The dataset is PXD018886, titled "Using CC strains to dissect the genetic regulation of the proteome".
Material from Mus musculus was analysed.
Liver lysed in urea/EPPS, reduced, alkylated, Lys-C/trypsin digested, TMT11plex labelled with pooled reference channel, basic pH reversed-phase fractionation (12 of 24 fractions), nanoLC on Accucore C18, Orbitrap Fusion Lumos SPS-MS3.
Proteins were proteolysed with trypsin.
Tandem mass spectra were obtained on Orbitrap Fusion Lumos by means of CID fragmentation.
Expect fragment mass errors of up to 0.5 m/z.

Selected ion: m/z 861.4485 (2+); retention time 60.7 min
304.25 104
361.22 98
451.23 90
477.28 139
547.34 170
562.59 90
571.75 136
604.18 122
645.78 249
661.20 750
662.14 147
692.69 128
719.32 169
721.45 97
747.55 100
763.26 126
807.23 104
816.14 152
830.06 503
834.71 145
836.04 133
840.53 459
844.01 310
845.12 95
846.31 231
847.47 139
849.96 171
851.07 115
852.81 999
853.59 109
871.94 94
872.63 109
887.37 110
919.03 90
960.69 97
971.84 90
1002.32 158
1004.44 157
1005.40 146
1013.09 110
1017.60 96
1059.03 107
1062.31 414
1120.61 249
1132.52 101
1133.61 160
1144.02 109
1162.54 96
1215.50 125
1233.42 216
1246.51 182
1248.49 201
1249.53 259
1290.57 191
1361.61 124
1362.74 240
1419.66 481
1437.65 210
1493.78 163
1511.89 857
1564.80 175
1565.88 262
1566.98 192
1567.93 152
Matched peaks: y4 at 477.28 | y7 +QQL at 846.31 | y10 +EC[+57.0215]I at 1248.49 | y11 +I at 1361.61 | b1 +[+229.1629]-M at 361.22 | b4 +IEC[+57.0215] at 763.26 | b6 +IQ at 1004.44 | b7 +Q at 1132.52 | parent-H2O++ at 852.81 | y7 M+1 at 847.47
Candidate: [+229.1629]-MIEC[+57.0215]IQQLSQSR 90%
Modifications: a TMT 6/10/11-plex tag on the N-terminus and carbamidomethylation on C4
Molecular formula: C68[13C]4H125N20[15N]O23S2
Calculated mass: 1720.8803 Da
Precursor mass error: +1.2 ppm
Intensity explained: 18%
Source protein: Deoxynucleoside triphosphate triphosphohydrolase SAMHD1 (Samhd1, Q60710)
Position in protein: 132-143
Taxon: Mus musculus
Neutral mass: 1720.882 Da
Stretches of unproven order: E3-C4, S9-R12